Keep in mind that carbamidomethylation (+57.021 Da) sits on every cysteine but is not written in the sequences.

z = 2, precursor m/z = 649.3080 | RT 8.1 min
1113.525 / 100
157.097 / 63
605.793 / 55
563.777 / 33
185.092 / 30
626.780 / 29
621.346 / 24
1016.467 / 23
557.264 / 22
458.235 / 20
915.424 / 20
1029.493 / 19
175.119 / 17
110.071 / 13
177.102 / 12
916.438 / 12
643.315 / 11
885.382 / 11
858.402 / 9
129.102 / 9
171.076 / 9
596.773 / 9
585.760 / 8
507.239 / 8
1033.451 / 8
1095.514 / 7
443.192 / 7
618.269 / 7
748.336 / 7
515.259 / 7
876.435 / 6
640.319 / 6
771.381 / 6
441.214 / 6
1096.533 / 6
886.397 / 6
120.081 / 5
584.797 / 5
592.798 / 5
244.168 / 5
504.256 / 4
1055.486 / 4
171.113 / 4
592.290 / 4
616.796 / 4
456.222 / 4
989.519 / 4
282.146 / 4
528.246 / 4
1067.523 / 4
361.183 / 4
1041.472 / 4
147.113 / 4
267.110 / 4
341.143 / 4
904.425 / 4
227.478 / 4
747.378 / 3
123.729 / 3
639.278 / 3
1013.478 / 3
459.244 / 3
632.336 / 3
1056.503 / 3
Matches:
  SPPTGSQGQPGER: 0.99
Modified residues: none
Chemical formula: C52H84N18O21
Calculated mass: 1296.6058 Da
Precursor mass error: -3.4 ppm
Explained intensity: 53%
Bonds covered: 10 of 12
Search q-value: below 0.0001
Protein match: Tankyrase 1 binding protein 1 (TNKS1BP1, A0A3Q1N4H7)
Order not shown by the fragments: G8-Q9, G11-E12
Matched peaks: 157.097 -> a2 | 175.119 -> y1 | 185.092 -> b2 | 282.146 -> b3 | 361.183 -> y3 | 441.214 -> y4-NH3 | 458.235 -> y4 | 557.264 -> y11++ | 605.793 -> y12++ | 643.315 -> y6 | 771.381 -> y7 | 858.402 -> y8 | 915.424 -> y9 | 1016.467 -> y10 | 1095.514 -> y11-H2O | 1113.525 -> y11

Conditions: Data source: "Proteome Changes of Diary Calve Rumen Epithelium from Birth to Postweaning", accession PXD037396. Organism of origin: Bos taurus. Sample details: strain: Holstein; material: rumen epithelium. Proteins were digested with trypsin. Instrument = Q Exactive HF; fragmentation = HCD.